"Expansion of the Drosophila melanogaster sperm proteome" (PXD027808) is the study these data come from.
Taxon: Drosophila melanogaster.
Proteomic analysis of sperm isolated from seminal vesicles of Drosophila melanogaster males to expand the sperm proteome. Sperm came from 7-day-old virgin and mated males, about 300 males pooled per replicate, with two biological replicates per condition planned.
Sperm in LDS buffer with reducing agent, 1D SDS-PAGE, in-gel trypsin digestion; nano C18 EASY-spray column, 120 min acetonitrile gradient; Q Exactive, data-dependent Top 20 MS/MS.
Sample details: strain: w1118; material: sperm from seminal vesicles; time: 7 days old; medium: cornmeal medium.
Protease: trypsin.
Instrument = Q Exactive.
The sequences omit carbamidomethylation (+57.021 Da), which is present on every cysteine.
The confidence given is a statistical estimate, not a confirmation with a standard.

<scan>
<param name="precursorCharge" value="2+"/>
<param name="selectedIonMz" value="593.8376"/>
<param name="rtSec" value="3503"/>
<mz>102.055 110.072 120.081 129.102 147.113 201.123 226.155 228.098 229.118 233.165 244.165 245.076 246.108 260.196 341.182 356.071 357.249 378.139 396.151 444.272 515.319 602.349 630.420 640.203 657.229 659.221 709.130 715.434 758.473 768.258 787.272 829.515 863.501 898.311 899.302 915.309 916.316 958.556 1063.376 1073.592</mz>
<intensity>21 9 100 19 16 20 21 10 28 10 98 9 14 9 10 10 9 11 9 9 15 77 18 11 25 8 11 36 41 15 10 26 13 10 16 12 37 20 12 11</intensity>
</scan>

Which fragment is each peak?
147.113 (y1 +K), 260.196 (y2 +L), 630.420 (y6), 758.473 (y8 +GA), 829.515 (y9 +A), 958.556 (y10 +E), 1073.592 (y11 +D), 229.118 (b2 +LD), 129.102 (y1-H2O), 201.123 (a2), 102.055 (imm(E))

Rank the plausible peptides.
LDEAGASVAILK
How sure: 99%
Competing matches: none close
Another precursor seems to contribute: EEHM[Oxidation]DQEFISASLPK/3 at m/z 592.94, with 244.165 (y2), 357.249 (y3), 396.151 (b3), 515.319 (y5), 602.349 (y6), 715.434 (y7), 915.309 (b7)